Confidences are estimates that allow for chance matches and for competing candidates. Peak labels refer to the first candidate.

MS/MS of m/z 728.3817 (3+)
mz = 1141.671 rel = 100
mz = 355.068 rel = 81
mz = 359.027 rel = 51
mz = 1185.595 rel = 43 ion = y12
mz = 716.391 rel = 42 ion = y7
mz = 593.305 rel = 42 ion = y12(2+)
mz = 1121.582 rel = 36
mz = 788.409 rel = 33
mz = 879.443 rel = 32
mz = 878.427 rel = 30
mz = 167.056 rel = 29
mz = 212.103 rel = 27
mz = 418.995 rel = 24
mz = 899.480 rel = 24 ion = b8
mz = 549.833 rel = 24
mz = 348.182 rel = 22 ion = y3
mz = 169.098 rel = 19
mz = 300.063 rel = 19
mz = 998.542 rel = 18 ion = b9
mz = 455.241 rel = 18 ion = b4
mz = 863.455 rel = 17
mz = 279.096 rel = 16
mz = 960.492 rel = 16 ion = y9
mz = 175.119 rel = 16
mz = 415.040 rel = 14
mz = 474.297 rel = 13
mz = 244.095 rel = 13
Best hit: FGHLPTVFVPAGPM(ox)PTGISNK [0.90]
Mods: oxidation on M14; Molecular formula: C101H155N25O27S; Calculated mass: 2182.1245 Da; Explained intensity: 27%; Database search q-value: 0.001; Organism: Pseudomonas aeruginosa; Neutral mass: 2182.123 Da; Residues the ladder does not order: F1-L4, P5-F8, P10-G12, P13-M14, P15-I18, S19-K21

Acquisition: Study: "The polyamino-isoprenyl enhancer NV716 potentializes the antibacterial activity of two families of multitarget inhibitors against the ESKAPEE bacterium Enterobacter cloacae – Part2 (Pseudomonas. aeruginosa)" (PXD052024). In terms of species, the sample is from Pseudomonas aeruginosa BWHPSA046. Conditions of this sample: strain: PAO1; material: total cell lysate; extract: streptavidin enrichment of desthiobiotin-clicked proteins. Digestion protease: trypsin. Instrument for these spectra: Q Exactive Plus. The peak lists were processed by MaxQuant, which moves fragments of known charge to their 1+ m/z.